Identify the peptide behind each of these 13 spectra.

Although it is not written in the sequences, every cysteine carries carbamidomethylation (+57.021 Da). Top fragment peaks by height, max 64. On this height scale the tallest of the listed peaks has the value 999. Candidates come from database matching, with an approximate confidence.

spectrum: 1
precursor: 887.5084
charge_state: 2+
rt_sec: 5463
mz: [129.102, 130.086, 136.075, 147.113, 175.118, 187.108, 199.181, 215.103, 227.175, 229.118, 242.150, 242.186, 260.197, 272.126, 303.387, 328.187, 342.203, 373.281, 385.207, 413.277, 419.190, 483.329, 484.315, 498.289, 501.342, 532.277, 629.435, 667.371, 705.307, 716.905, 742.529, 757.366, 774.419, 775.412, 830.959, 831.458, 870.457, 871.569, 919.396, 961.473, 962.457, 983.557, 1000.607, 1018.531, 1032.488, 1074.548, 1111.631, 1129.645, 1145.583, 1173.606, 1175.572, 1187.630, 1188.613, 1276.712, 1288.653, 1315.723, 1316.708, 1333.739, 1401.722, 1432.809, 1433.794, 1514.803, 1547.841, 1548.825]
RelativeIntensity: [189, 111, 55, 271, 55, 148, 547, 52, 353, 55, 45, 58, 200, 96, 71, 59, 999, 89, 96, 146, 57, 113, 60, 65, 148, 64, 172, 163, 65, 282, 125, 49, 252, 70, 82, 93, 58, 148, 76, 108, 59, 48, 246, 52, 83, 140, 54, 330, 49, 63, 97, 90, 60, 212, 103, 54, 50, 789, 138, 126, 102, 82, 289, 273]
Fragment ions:
147.11  y1 +K
260.20  y2 +I
373.28  y3 +I
501.34  y4 +Q
629.44  y5 +K
742.53  y6 +L
871.57  y7 +E
1000.61  y8 +E
1129.65  y9 +E
1276.71  y10 +F
1333.74  y11 +G
667.37  y11²⁺
1432.81  y12 +V
716.91  y12²⁺
1547.84  y13 +D
774.42  y13²⁺
830.96  y14²⁺ +L
227.18  b2 +IL
342.20  b3 +D
498.29  b5 +VG
1032.49  b9
1145.58  b10 +L
1401.72  b12 +KQ
1514.80  b13 +I
129.10  y1-H2O
130.09  y1-NH3
242.19  y2-H2O
483.33  y4-H2O
484.32  y4-NH3
1111.63  y9-H2O
1315.72  y11-H2O
1316.71  y11-NH3
199.18  a2
187.11  int DV-CO
215.10  int DV
229.12  int LD
242.15  int QI
272.13  int DVG
328.19  int LDV
385.21  int LDVG
419.19  int DVGF
831.46  y14²⁺ iso1
Possible sequences: {"ILDVGFEEELKQIIK": "99%"}
Modified residues: none | Precursor mass error: +5.5 ppm | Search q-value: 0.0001 | Species: Homo sapiens | Order not fixed by the main ion series: none

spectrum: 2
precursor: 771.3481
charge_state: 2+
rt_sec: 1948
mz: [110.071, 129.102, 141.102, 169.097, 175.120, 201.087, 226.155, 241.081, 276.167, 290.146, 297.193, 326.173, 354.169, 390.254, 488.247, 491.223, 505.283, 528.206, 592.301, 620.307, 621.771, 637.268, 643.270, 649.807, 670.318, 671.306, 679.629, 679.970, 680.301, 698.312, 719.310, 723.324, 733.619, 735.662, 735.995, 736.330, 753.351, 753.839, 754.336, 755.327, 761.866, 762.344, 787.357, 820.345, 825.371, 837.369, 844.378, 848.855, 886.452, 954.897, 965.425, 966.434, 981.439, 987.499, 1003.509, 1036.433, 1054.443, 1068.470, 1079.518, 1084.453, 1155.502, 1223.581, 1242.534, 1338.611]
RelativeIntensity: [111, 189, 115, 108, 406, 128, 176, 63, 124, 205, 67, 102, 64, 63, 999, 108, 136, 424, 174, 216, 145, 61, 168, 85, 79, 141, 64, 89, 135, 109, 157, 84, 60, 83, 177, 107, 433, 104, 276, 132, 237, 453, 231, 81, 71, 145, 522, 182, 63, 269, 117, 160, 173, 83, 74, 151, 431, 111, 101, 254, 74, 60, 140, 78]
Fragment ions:
175.12  y1 +R
290.15  y2 +D
488.25  y4 +PT
787.36  y7 +PSD
844.38  y8 +G
981.44  y9 +H
491.22  y9²⁺
1068.47  y10 +S
1155.50  y11 +S
1242.53  y12 +S
621.77  y12²⁺
671.31  y13²⁺ +V
201.09  b2 +EA
698.31  b7
755.33  b8 +G
1054.44  b11 +PSD
680.30  b7-H2O
1036.43  b11-H2O
670.32  a7
762.34  precursor-H2O²⁺
110.07  immonium H
Possible sequences: {"EAVSSSHGPSDPTDR": "99%"}
Modified residues: none | Precursor mass error: +4.1 ppm | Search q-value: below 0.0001 | Species: Homo sapiens | Order not fixed by the main ion series: E1-A2, P9-D11, P12-T13

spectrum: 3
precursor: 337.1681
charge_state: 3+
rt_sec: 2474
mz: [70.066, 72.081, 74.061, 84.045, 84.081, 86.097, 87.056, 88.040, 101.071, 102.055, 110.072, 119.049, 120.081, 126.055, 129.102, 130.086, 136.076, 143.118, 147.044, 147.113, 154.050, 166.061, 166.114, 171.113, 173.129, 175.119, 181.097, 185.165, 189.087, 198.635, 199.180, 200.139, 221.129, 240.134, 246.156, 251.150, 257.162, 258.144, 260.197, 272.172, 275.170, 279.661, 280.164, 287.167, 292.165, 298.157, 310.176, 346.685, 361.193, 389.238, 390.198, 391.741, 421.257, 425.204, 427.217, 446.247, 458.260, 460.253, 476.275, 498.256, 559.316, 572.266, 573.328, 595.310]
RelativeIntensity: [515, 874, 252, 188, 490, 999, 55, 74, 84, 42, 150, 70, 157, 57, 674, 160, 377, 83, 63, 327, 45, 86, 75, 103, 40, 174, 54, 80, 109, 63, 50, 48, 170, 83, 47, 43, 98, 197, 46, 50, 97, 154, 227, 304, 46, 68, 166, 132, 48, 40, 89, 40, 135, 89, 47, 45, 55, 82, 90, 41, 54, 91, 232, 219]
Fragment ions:
175.12  y1 +R
361.19  y2 +W
498.26  y3 +H
595.31  y4 +P
298.16  y4²⁺
346.69  y5²⁺ +P
189.09  a2
70.07  immonium P
74.06  immonium T
84.05  immonium E-H2O
102.06  immonium E
110.07  immonium H
Possible sequences: {"SETPPHWR": "90%"}
Modified residues: none | Precursor mass error: +4.7 ppm | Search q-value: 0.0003 | Species: Homo sapiens | Order not fixed by the main ion series: S1-T3

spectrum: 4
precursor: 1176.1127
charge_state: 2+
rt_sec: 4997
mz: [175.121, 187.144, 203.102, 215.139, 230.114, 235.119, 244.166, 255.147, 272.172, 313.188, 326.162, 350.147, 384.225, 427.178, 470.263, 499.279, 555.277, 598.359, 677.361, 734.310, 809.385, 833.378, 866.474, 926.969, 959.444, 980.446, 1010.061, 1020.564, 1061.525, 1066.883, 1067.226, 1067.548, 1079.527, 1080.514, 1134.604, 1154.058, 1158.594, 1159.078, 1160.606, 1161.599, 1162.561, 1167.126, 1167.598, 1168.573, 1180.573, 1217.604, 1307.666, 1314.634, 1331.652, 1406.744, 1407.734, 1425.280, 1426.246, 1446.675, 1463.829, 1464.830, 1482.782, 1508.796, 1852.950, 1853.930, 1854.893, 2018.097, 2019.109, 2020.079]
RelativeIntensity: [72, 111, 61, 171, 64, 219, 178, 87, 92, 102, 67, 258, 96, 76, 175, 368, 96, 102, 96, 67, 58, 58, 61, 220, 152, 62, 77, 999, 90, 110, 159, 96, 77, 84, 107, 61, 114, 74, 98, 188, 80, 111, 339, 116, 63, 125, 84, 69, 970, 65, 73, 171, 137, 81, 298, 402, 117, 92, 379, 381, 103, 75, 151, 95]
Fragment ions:
175.12  y1 +R
272.17  y2 +P
1217.60  y10
1331.65  y11 +N
1446.68  y12 +D
1852.95  y16
926.97  y16²⁺
499.28  b4
1020.56  b9
1134.60  b10 +N
255.15  y2-NH3
1314.63  y11-NH3
1167.60  precursor-NH3²⁺
Possible sequences: {"GVWRPPLVDNPNYQGIWSPR": "90%"}
Modified residues: none | Precursor mass error: +5.9 ppm | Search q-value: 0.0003 | Species: Homo sapiens | Order not fixed by the main ion series: G1-R4, P5-V8, P11-S18

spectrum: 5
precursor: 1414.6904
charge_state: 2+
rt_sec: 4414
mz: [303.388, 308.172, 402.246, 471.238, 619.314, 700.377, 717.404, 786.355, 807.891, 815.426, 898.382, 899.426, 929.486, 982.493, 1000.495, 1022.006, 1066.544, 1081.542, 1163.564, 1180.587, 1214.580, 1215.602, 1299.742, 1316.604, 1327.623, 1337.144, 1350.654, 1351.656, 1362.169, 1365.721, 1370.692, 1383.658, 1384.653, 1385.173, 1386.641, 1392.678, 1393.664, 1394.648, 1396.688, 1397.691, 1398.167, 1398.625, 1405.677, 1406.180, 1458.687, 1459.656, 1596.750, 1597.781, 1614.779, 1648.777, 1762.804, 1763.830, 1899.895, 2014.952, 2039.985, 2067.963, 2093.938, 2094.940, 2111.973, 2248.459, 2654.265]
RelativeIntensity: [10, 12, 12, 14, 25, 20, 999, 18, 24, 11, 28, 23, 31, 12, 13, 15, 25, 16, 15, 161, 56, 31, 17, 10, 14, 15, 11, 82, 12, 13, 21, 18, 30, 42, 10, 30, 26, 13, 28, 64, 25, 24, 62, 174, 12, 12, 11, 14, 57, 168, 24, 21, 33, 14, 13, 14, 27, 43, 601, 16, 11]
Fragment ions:
402.25  y4
717.40  y7 +PAF
929.49  y9 +PD
1066.54  y10 +H
1180.59  y11 +N
1458.69  y13 +YD
1614.78  y14 +R
807.89  y14²⁺
1022.01  y18²⁺
308.17  b3 +GIH
471.24  b4 +Y
786.36  b6 +WE
899.43  b7 +L
1000.50  b8 +T
1214.58  b10 +VD
1370.69  b11 +R
1648.78  b13 +YD
1762.80  b14 +N
1899.90  b15 +H
2111.97  b17 +PD
2654.27  b23
1327.62  b23²⁺
700.38  y7-NH3
1163.56  y11-NH3
1596.75  y14-H2O
1597.78  y14-NH3
982.49  b8-H2O
1081.54  b9-H2O
2093.94  b17-H2O
2094.94  b17-NH3
1405.68  precursor-H2O²⁺
1406.18  precursor-NH3²⁺
Possible sequences: {"GIHYWELTVDRYDNHPDPAFGVAR": "99%"}
Modified residues: none | Precursor mass error: +6.9 ppm | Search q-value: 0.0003 | Species: Homo sapiens | Order not fixed by the main ion series: G1-H3, W5-E6, V9-D10, Y12-D13, P16-D17, P18-F20, G21-A23

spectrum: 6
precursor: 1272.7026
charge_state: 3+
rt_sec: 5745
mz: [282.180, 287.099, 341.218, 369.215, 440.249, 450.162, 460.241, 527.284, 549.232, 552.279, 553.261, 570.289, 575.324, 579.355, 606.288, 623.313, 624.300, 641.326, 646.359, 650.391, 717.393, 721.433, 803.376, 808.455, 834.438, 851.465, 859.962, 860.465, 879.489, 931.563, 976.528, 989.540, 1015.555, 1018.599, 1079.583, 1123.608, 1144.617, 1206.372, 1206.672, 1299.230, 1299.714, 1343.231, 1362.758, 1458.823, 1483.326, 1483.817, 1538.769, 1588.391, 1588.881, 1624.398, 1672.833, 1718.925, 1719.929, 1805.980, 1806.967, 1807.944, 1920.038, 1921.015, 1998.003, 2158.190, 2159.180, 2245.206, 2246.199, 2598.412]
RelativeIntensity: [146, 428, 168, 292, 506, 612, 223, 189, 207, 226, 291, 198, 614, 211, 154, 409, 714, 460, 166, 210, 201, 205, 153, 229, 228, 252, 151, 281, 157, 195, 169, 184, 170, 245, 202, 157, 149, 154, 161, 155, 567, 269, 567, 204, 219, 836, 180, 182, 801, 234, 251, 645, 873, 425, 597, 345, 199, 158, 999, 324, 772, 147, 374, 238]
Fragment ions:
575.32  y5
646.36  y6 +A
717.39  y7 +A
1015.56  y10 +ANL
1362.76  y13 +PHL
1718.93  y17
859.96  y17²⁺
1805.98  y18 +S
2158.19  y22
1079.58  y22²⁺
2245.21  y23 +S
1299.23  y27²⁺
1483.33  y31²⁺
1588.39  y33²⁺ +PL
570.29  b6
641.33  b7 +A
851.47  b9 +PL
1458.82  b16
1206.67  y25-NH3²⁺
552.28  b6-H2O
553.26  b6-NH3
623.31  b7-H2O
624.30  b7-NH3
834.44  b9-NH3
1299.71  b14-NH3
282.18  int LAP
369.22  int PTGL
440.25  int PTGLA
579.36  int PLPALS
860.47  y17²⁺ iso1
1719.93  y17 iso1
2159.18  y22 iso1
2246.20  y23 iso1
Possible sequences: {"NSPTGLAPLPALSPAALSPAALSPASTPHLANLAAPSFPK": "90%"}
Modified residues: none | Precursor mass error: +6.2 ppm | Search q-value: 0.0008 | Species: Homo sapiens | Order not fixed by the main ion series: N1-L6, P8-L9, P10-S13, P14-A16, P19-L22, P24-T27, P28-L30, A31-L33, P36-K40

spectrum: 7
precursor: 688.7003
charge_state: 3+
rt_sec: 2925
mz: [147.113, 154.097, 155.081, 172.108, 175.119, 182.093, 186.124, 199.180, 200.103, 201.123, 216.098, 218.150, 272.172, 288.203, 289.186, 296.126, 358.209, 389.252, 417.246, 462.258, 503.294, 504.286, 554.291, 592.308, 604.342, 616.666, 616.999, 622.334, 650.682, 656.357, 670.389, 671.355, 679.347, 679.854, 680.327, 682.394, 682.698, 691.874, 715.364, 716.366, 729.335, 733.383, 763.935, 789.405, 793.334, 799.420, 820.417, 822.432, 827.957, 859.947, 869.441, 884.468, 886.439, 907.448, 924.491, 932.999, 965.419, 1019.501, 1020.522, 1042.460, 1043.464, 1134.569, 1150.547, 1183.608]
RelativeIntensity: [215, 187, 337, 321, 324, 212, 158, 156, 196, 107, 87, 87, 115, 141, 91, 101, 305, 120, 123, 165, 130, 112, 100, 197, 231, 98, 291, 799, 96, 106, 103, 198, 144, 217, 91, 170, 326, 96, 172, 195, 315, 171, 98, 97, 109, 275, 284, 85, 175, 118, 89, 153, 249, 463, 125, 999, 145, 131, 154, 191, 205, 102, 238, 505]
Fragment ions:
147.11  y1 +K
218.15  y2 +A
289.19  y3 +A
886.44  y8
1183.61  y11 +PSL
592.31  y11²⁺
656.36  y12²⁺ +K
691.87  y13²⁺ +A
799.42  y15²⁺ +SQ
884.47  y17²⁺ +GL
933.00  y18²⁺ +P
622.33  y18³⁺
200.10  b2 +QA
554.29  b6
201.12  y2-NH3
924.49  y18-NH3²⁺
182.09  b2-H2O
822.43  b16-NH3²⁺
172.11  a2
682.70  precursor-H2O³⁺
Possible sequences: {"QAPGLSQAKPSLPDRNDAAK": "99%"}
Modified residues: none | Precursor mass error: +1.5 ppm | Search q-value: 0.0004 | Species: Homo sapiens | Order not fixed by the main ion series: Q1-A2, G4-L5, P10-L12, P13-D17

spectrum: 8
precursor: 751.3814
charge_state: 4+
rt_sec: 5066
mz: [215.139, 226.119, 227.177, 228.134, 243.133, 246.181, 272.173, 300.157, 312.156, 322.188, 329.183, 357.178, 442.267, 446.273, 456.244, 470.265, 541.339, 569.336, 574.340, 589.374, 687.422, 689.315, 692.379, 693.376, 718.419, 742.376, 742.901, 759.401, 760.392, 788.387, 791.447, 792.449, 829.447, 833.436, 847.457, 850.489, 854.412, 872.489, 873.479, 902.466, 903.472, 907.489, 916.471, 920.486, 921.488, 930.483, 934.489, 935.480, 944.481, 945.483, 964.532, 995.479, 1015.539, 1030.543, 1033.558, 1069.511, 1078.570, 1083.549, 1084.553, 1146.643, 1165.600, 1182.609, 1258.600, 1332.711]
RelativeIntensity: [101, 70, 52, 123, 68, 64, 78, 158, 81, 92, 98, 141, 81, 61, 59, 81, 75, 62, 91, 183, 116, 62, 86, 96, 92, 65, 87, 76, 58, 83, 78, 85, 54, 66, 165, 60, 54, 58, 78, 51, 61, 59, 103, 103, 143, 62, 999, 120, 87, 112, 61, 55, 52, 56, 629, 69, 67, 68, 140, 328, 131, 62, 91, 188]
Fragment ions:
446.27  y4
574.34  y5 +Q
687.42  y6 +I
850.49  y7 +Y
964.53  y8 +N
1078.57  y9 +N
1165.60  y10 +S
329.18  b3 +TVQ
1069.51  b11
1182.61  b12 +L
902.47  y17-NH3²⁺
312.16  b3-NH3
995.48  b10-NH3
Possible sequences: {"TVQPVAM(ox)GPDGLPVDASSVSNNYIQTLGR": "90%"}
Modified residues: oxidation on M7 | Precursor mass error: +5.0 ppm | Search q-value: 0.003 | Species: Homo sapiens | Order not fixed by the main ion series: T1-Q3, P4-G11, P13-V19, T26-R29

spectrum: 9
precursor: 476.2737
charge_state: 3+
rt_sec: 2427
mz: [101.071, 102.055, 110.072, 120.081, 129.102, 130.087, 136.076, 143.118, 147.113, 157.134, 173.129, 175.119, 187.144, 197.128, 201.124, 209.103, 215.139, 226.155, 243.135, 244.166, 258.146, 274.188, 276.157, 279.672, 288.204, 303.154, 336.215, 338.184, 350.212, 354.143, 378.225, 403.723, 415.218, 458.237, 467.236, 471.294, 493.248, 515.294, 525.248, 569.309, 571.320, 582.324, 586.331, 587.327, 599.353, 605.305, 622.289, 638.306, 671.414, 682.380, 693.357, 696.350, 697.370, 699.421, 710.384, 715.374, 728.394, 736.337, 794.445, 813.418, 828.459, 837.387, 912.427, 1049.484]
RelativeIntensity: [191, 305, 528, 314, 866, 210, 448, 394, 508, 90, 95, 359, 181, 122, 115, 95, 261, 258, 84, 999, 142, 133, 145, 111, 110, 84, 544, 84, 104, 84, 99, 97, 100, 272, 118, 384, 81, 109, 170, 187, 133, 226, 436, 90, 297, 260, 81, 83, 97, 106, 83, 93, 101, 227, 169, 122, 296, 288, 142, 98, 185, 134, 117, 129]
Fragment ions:
147.11  y1 +K
244.17  y2 +P
471.29  y5 +GGL
599.35  y6 +Q
728.39  y7 +E
515.29  b4
586.33  b5 +A
699.42  b6 +L
350.21  b6²⁺
828.46  b7 +E
129.10  y1-H2O
130.09  y1-NH3
226.16  y2-H2O
582.32  y6-NH3
710.38  y7-H2O
569.31  b5-NH3
415.22  int TEAL
458.24  int RTEA
101.07  immonium Q
102.06  immonium E
Possible sequences: {"KRTEALEQGGLPK": "99%"}
Modified residues: none | Precursor mass error: +3.7 ppm | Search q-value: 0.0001 | Species: Homo sapiens | Order not fixed by the main ion series: K1-E4, G9-L11

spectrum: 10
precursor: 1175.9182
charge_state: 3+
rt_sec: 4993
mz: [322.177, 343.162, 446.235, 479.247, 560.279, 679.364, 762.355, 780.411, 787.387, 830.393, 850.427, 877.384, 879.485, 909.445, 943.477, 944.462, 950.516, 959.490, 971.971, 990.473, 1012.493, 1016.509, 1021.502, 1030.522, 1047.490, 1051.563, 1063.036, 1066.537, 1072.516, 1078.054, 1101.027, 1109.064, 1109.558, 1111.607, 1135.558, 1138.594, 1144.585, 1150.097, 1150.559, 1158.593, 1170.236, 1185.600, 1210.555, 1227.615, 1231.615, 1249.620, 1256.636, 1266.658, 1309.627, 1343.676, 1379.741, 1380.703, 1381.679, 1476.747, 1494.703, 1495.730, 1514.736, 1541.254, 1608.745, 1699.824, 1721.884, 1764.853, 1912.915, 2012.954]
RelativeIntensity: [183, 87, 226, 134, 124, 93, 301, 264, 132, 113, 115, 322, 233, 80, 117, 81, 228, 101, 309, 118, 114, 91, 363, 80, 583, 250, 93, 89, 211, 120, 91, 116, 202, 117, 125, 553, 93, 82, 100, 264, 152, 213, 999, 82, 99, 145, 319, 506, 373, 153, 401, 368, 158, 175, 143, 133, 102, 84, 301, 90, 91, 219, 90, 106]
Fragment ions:
446.24  y4
560.28  y5 +N
762.36  y7 +AM
877.38  y8 +D
990.47  y9 +I
1047.49  y10 +G
1210.56  y11 +Y
1309.63  y12 +V
1494.70  y14 +NA
1608.75  y15 +N
1764.85  y17 +GV
2012.95  y19 +TF
1135.56  y21²⁺ +KE
1227.62  y23²⁺ +LA
830.39  b7
943.48  b8 +L
1072.52  b9 +E
1185.60  b10 +L
1256.64  b11 +A
959.49  b17²⁺
1016.51  b18²⁺ +N
1109.06  b20²⁺ +NA
1158.59  b21²⁺ +V
1231.62  b22-NH3²⁺
1170.24  precursor-NH3³⁺
1109.56  b20²⁺ iso1
Possible sequences: {"KLQEESDLELAKETFGVNNAVYGIDAMNPSSR": "99%"}
Modified residues: none | Precursor mass error: +6.6 ppm | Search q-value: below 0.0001 | Species: Homo sapiens | Order not fixed by the main ion series: K1-D7, K12-E13, T14-F15, G16-V17, N19-A20, A26-M27, P29-R32

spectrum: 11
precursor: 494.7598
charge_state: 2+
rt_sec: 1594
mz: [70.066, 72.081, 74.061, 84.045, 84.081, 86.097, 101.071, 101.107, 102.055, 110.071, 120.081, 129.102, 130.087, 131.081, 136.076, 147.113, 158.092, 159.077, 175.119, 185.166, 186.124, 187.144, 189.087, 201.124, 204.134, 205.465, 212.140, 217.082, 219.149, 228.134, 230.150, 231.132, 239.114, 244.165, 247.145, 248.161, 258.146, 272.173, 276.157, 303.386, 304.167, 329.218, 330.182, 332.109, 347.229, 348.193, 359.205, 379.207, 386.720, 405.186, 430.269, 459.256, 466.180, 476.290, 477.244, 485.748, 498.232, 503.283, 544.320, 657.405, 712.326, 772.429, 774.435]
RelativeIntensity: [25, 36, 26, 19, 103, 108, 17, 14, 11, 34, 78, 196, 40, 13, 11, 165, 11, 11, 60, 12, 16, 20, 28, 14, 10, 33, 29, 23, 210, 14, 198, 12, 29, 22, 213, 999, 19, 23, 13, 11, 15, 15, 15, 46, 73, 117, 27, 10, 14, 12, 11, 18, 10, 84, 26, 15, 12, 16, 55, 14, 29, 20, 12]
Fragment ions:
175.12  y1 +R
359.21  y3 +PS
544.32  y5 +GK
657.41  y6 +L
772.43  y7 +D
386.72  y7²⁺
217.08  b2 +SE
332.11  b3 +D
158.09  y1-NH3
189.09  a2
485.75  precursor-H2O²⁺
70.07  immonium P
84.05  immonium E-H2O
84.08  immonium K-NH3
86.10  immonium L/I
101.11  immonium K
102.06  immonium E
Possible sequences: {"SEDLGKPSR": "90%"}
Modified residues: none | Precursor mass error: +6.6 ppm | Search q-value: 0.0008 | Species: Homo sapiens | Order not fixed by the main ion series: S1-E2, G5-K6, P7-S8

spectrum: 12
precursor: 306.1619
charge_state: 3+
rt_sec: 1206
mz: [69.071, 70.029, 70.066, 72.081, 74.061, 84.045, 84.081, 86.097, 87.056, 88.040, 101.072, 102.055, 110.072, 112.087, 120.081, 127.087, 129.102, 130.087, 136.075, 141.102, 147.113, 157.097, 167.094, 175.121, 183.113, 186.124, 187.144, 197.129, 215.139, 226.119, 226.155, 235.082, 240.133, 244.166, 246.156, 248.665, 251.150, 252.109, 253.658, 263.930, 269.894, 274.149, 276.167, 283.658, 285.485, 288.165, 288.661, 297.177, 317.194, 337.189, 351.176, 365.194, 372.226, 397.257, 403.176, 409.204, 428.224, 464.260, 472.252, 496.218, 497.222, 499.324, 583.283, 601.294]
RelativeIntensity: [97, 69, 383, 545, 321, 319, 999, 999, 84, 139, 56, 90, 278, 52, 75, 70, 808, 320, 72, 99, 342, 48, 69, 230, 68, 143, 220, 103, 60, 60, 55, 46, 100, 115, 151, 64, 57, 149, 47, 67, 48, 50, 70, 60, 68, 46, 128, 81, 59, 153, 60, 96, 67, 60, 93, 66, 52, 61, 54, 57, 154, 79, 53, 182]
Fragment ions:
147.11  y1 +K
74.06  y1²⁺
472.25  y4 +SHT
601.29  y5 +E
129.10  y1-H2O
130.09  y1-NH3
583.28  y5-H2O
84.05  immonium E-H2O
84.08  immonium K-NH3
86.10  immonium L/I
102.06  immonium E
110.07  immonium H
Possible sequences: {"TTIESHTK": "90%"}
Modified residues: none | Precursor mass error: -2.5 ppm | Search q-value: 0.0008 | Species: Homo sapiens | Order not fixed by the main ion series: T1-I3, S5-T7

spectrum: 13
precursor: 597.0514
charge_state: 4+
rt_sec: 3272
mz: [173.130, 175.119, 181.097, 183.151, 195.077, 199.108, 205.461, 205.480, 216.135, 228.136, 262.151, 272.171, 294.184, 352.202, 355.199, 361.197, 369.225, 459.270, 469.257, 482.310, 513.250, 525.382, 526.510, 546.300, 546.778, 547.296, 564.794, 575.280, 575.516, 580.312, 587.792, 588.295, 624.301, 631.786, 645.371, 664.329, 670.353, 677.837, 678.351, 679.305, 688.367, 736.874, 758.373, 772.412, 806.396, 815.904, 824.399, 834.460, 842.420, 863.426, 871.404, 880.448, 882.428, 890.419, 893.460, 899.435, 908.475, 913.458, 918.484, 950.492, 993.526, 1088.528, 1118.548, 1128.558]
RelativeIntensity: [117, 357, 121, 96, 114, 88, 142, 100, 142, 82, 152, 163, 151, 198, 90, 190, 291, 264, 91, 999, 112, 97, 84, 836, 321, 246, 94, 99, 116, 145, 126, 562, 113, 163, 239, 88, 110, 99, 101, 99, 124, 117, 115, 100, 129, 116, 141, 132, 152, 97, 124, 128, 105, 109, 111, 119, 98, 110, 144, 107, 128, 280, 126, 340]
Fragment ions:
175.12  y1 +R
459.27  y4 +GLN
546.30  y5 +S
645.37  y6 +V
1128.56  y10
564.79  y10²⁺
736.87  y13²⁺ +ESK
469.26  b4
842.42  b8
913.46  b9 +A
677.84  b13²⁺
355.20  int KPE
Possible sequences: {"AFHLQSSAAESKPEEQVSGLNR": "90%"}
Modified residues: none | Precursor mass error: +1.9 ppm | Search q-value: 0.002 | Species: Homo sapiens | Order not fixed by the main ion series: A1-L4, Q5-A8, E10-K12, E14-Q16, G19-N21

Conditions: The sample was sourced from Homo sapiens. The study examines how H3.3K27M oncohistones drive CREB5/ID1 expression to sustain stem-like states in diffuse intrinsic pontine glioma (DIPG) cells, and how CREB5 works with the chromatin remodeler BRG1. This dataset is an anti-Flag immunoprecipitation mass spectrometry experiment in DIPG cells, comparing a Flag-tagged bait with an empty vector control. Whole cell lysates pulled down with anti-Flag affinity gel; eluates run on SDS-PAGE, Coomassie-stained, all bands excised and in-gel digested; LC-MS/MS on Q Exactive HF; proteins searched against human UniProt at 1% FDR. Sample conditions: material: cells; extract: anti-Flag immunoprecipitation. Cleaved with trypsin. Precursors were fragmented using HCD; instrument: Q Exactive HF.